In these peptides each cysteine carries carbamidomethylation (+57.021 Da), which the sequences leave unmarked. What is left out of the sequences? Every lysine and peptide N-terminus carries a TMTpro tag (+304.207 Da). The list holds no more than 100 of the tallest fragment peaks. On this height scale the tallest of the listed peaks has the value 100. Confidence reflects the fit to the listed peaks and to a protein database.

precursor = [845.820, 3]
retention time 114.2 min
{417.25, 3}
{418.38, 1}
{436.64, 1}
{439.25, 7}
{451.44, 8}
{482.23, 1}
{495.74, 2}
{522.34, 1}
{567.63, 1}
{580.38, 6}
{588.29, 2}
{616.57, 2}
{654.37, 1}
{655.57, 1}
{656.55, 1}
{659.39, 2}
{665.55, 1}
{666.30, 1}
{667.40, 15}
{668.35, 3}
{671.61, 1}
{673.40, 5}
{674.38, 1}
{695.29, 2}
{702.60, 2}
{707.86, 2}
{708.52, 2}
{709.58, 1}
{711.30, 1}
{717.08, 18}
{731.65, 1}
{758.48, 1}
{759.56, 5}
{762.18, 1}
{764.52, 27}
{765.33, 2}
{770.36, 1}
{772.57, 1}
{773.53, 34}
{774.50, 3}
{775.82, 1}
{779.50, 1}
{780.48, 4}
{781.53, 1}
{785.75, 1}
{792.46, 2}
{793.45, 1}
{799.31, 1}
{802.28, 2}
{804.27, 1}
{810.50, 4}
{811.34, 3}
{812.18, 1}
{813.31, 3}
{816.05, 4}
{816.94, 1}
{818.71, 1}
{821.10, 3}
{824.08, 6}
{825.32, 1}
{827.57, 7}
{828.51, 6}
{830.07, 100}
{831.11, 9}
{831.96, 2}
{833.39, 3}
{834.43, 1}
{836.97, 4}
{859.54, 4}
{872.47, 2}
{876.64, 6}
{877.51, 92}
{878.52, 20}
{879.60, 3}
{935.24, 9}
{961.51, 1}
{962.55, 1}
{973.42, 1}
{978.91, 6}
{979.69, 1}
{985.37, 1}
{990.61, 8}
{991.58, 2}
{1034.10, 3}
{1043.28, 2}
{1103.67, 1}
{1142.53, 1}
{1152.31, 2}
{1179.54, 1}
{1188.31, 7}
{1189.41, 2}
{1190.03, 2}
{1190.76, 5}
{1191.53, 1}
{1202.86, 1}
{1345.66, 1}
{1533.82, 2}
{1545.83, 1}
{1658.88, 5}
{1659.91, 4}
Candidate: CRPDQLTGLSLLPLSEK
Assignment confidence: secure, 99%
Runners-up: none found
Formula: C99[13C]14H193N25[15N]4O33S; Calculated mass: 2534.4387 Da; Matched intensity: 68%; Bond coverage: 9 of 16; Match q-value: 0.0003; Protein match: Plectin (PLEC, Q15149); Protein's organism: Homo sapiens; Observed mass: 2534.438 Da; Residues whose order the peaks leave open: C1-D4, Q5-L9
Explained peaks:
417.25 b4^2
439.25 y5^2
451.44 y1
495.74 y6^2
580.38 y2
667.40 y3
668.35 y3 13C
673.40 b9^2
717.08 b10^2
764.52 b11-H2O^2
773.53 b11^2
780.48 y4
781.53 y4 13C
821.10 b12-H2O^2
830.07 b12^2
833.39 b4
834.43 b4 13C
859.54 y5-H2O
877.51 y5
935.24 b14^2
990.61 y6
991.58 y6 13C
1034.10 b16-H2O^2
1043.28 b16^2
1190.76 y8
1658.88 b12
1659.91 b12 13C

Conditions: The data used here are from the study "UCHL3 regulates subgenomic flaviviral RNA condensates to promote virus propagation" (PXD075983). Organism: Homo sapiens. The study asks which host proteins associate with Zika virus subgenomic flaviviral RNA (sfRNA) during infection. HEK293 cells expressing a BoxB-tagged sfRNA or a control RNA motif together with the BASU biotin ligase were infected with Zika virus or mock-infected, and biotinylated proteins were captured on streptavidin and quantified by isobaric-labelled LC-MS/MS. The sample: strain: HEK293; material: streptavidin pulldown of cell lysate; extract: biotinylated proteins (BASU proximity labelling, streptavidin enrichment); mixed conditions: ZIKV sfRNA-BoxB or control RNA motif, Zika virus or mock infection. enzyme=trypsin. Note that the data were acquired on Q Exactive HF with CID fragmentation. MS2 resolution: low (0.5 m/z tolerance).